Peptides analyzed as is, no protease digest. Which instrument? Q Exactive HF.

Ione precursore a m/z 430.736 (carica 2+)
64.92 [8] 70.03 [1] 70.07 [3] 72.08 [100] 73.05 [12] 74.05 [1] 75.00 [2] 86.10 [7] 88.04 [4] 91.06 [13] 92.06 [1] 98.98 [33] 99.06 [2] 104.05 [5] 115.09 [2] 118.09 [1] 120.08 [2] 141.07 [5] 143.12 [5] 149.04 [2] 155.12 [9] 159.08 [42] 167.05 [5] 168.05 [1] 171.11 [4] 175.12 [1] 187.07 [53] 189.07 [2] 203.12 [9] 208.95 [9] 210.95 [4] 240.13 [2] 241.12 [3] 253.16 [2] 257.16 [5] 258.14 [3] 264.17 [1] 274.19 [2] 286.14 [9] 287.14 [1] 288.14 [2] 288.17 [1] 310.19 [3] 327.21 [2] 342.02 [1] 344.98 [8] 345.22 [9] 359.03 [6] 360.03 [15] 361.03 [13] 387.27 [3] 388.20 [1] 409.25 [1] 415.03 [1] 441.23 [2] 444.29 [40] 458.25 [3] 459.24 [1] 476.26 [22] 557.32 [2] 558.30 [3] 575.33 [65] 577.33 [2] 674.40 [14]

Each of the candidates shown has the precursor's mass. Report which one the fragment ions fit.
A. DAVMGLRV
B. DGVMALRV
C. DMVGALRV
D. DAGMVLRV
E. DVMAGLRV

Option A.

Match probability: 99%
Matched peaks: 118.09 (y1) | 274.19 (y2) | 387.27 (y3) | 444.29 (y4) | 575.33 (y5) | 288.17 (y5++) | 674.40 (y6) | 187.07 (b2) | 286.14 (b3) | 257.16 (y2-NH3) | 558.30 (y5-NH3) | 88.04 (a1) | 159.08 (a2) | 258.14 (a3) | 143.12 (internal AV-CO) | 171.11 (internal AV) | 189.07 (internal MG) | 288.14 (internal VMG) | 327.21 (internal GLR) | 458.25 (internal MGLR) | 72.08 (V immonium) | 86.10 (L/I immonium) | 104.05 (M immonium)